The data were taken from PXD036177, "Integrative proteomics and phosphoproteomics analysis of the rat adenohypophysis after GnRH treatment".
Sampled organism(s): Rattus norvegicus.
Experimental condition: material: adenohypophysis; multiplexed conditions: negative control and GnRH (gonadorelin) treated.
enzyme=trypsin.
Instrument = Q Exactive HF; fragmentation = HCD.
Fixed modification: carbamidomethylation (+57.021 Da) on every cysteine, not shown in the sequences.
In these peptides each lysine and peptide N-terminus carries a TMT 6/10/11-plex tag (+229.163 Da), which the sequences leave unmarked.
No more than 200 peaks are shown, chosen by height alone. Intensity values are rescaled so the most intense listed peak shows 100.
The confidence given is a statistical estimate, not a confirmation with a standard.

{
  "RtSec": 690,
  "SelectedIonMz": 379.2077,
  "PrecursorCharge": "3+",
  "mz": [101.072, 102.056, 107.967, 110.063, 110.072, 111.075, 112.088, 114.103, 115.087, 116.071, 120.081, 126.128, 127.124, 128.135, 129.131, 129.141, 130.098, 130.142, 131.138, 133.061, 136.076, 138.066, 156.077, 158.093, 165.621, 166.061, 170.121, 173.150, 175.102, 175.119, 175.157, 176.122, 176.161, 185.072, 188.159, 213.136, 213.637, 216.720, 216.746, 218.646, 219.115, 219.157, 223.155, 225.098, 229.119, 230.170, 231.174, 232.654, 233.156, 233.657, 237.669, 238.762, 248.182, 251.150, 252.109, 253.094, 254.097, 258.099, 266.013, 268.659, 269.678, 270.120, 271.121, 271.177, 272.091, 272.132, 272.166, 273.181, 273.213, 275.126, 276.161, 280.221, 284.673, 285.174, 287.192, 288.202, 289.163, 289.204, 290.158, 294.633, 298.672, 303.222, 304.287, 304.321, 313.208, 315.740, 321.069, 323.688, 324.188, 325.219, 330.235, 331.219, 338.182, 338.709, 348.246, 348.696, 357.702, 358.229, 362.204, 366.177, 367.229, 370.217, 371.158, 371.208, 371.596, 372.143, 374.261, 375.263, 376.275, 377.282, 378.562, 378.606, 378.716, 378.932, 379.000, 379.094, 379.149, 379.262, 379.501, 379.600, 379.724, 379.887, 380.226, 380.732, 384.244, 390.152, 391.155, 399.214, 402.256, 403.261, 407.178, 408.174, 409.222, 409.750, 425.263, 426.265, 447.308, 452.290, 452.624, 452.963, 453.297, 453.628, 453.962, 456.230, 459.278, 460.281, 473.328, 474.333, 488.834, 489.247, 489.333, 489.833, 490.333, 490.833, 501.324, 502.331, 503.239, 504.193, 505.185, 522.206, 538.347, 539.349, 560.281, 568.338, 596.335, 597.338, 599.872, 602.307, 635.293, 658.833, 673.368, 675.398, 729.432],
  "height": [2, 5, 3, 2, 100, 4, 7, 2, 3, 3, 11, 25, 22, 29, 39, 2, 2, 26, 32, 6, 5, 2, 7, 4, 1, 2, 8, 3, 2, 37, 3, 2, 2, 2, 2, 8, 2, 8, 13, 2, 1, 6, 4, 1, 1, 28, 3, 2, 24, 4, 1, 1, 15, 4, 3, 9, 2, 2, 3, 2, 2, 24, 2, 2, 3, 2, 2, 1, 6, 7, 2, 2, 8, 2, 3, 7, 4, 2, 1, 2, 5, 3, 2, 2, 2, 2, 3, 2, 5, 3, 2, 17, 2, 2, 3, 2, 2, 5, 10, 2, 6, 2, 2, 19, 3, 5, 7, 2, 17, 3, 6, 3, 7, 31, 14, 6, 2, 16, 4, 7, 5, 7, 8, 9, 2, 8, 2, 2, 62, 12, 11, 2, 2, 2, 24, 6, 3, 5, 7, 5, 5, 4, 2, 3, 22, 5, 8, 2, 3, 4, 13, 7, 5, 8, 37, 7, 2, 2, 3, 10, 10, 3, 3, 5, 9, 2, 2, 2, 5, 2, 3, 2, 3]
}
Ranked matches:
1) TAVIDHHN [99%]
Mods: only the fixed ones | Molecular formula: C46[13C]4H79N14[15N]O15 | Monoisotopic mass: 1134.5985 Da | Mass error: +2.5 ppm | Backbone bonds with an ion: 7 of 7 | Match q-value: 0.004 | Cleavage: one end was not made by the enzyme
Ions assigned: H immonium = 110.072; H immonium iso1 = 111.075; tag reporter = 126.128; tag reporter = 127.124; tag reporter = 128.135; tag reporter = 129.131; tag reporter = 129.141; tag reporter = 130.142; tag reporter = 131.138; y1 = 133.061; tag ion = 230.170; tag ion iso1 = 231.174; y2-18 = 252.109; y2-17 = 253.094; y2-17 iso1 = 254.097; y2 = 270.120; y2 iso1 = 271.121; a1 = 303.222; b1 = 331.219; IDH internal = 366.177; a2 = 374.261; a2 iso1 = 375.263; b2-18 = 384.244; y3-17 = 390.152; y3-17 iso1 = 391.155; b2 = 402.256; b2 iso1 = 403.261; y3 = 407.178; a3 = 473.328; a3 iso1 = 474.333; b3 = 501.324; b3 iso1 = 502.331; IDHH internal = 503.239; y4-18 = 504.193; y4 = 522.206; y5 = 635.293; b5 = 729.432